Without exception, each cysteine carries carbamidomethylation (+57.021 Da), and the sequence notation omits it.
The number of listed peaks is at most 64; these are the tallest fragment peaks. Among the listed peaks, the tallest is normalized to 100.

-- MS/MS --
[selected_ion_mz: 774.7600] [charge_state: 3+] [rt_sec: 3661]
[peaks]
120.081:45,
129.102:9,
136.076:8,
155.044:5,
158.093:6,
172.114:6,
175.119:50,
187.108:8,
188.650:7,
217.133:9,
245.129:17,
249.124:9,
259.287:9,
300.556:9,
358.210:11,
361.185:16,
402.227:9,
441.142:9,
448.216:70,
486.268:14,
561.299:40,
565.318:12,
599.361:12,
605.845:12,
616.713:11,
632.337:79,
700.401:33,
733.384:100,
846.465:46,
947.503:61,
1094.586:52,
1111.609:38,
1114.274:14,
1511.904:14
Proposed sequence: PFIQLTSVGVSVFTLTALSADR, 99%
Modified residues: none | Formula: C106H172N26O32 | Mass error: -2.1 ppm | Explained intensity: 84% | Backbone bonds with an ion: 14 of 21 | Protein: Gastrin-releasing peptide receptor (GRPR, P30550) | Residues: 117-138 | Neutral mass: 2321.258 Da | Order taken from the database: P1-F2, S7-V12, A20-D21
Annotated peaks: 120.081 [imm(F)], 158.093 [y1-NH3], 175.119 [y1], 187.108 [int(SV)], 217.133 [a2], 245.129 [b2], 249.124 [int(FT)], 358.210 [b3], 361.185 [y3], 448.216 [y4], 486.268 [b4], 561.299 [y5], 599.361 [b5], 632.337 [y6], 700.401 [b6], 733.384 [y7], 846.465 [y8], 947.503 [y9], 1094.586 [y10], 1111.609 [b11-H2O]

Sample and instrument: The sample derives from Homo sapiens. MS/MS fragmentation: HCD.